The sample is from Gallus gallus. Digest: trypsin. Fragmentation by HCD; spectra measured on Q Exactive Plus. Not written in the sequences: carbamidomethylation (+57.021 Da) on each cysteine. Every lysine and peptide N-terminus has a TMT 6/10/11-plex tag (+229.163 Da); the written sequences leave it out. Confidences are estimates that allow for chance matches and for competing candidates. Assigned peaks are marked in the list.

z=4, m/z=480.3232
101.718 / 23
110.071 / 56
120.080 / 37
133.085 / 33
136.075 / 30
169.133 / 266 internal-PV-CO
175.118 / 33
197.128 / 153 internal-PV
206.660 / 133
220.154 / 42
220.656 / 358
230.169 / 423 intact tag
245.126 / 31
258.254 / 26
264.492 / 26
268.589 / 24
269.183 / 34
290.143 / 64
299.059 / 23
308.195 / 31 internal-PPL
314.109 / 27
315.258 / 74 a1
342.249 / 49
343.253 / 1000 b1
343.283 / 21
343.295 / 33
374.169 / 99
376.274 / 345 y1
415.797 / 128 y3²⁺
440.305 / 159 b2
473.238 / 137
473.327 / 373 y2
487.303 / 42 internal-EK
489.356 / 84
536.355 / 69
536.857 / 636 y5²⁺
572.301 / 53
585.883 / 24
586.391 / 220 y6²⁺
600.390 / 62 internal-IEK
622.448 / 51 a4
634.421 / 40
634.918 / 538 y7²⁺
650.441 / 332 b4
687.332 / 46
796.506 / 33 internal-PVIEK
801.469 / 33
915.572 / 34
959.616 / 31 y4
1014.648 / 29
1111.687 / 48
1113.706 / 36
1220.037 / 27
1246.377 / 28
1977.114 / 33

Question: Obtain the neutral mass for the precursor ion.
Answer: The calculation (m/z − 1.00728) × 4 returns 1917.264 Da.

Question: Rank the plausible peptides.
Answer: LPPLPVIEKPK
Est. probability: 0.99
Other contenders: none in contention